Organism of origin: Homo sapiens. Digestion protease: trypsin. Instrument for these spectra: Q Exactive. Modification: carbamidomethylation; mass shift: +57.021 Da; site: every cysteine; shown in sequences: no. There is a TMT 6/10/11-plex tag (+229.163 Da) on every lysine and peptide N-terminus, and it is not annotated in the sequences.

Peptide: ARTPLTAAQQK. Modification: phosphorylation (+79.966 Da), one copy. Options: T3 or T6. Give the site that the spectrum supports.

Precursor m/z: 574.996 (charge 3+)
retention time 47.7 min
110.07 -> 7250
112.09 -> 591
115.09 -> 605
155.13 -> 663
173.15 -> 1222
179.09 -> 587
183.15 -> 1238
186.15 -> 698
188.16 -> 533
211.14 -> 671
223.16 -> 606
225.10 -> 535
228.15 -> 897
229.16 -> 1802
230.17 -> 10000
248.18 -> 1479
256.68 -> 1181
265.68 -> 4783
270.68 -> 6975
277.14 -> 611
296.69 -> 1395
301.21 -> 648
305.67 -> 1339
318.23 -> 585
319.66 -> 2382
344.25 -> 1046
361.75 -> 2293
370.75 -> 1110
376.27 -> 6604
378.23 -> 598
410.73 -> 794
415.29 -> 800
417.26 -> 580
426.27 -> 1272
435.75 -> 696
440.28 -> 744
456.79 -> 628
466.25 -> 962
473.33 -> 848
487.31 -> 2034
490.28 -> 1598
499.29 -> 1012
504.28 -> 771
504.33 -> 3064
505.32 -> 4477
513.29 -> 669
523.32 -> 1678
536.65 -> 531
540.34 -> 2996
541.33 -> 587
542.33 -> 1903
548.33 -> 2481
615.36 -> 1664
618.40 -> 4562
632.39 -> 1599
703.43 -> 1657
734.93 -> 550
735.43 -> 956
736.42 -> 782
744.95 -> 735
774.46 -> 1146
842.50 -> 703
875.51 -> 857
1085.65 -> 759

The modification must be on T3, not on T6, to fit b(3)++ at 319.66, y(6) at 875.51 and y(8) at 1085.65. With the modification at T3, the peptide reads ART[Phospho]PLTAAQQK.

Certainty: 99%
Peak labels:
mz,ion
112.09,Imm-R-NH3
229.16,b(2)++
230.17,intact tag
270.68,b(3)-H3PO4++
301.21,b(1)
319.66,b(3)++
376.27,y(1)
426.27,b(6)-H3PO4++
440.28,b(2)-NH3
466.25,b(6)-H2O++
487.31,y(2)-NH3
504.33,y(2)
540.34,b(3)-H3PO4
615.36,y(3)-NH3
632.39,y(3)
703.43,y(4)
774.46,y(5)
875.51,y(6)
1085.65,y(8)